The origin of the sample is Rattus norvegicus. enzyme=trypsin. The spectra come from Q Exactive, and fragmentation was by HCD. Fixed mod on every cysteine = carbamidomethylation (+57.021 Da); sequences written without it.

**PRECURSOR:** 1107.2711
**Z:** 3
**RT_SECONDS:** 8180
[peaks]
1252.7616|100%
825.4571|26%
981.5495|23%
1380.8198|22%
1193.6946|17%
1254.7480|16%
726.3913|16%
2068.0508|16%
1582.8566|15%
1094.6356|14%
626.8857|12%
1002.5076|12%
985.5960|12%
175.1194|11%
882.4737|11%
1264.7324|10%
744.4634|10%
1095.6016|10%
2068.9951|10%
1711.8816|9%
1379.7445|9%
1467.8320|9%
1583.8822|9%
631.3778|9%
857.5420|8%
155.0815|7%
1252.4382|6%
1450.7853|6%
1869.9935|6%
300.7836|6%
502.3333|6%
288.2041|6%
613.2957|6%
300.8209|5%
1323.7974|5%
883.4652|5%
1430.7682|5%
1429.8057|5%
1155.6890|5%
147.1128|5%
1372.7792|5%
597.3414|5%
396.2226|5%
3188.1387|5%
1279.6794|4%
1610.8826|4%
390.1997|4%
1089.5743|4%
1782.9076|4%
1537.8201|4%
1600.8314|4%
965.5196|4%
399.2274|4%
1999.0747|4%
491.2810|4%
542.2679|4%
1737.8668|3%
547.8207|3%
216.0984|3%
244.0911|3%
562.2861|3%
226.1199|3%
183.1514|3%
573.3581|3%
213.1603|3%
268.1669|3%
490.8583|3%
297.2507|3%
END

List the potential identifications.
RQEGAALVGVLVADASAEDSGAPGLQLLETLLR [near certain]

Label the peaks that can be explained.
y11+: 1252.7616
b8+: 825.4571
b10+: 981.5495
y13+: 1380.8198
b12+: 1193.6946
b7+: 726.3913
b22+: 2068.0508
y15+: 1582.8566
b11+: 1094.6356
y11++: 626.8857
y8+: 985.5960
y1+: 175.1194
b9+: 882.4737
b13+: 1264.7324
y6+: 744.4634
b14+: 1379.7445
y14+: 1467.8320
y5+: 631.3778
y7+: 857.5420
PG internal: 155.0815
b15+: 1450.7853
y18+: 1869.9935
y4+: 502.3333
y2+: 288.2041
b6+: 613.2957
y12+: 1323.7974
y17-NH3++: 883.4652
y10+: 1155.6890
PGLQ internal: 396.2226
b27-H2O++: 1279.6794
b16+: 1537.8201
b10++: 491.2810
b5+: 542.2679
b11++: 547.8207
SGA internal: 216.0984
GAP internal: 226.1199
LV internal: 213.1603
PGL internal: 268.1669

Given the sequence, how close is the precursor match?
The theoretical value, m/z 1107.2667, yields a relative error of +4.0 ppm.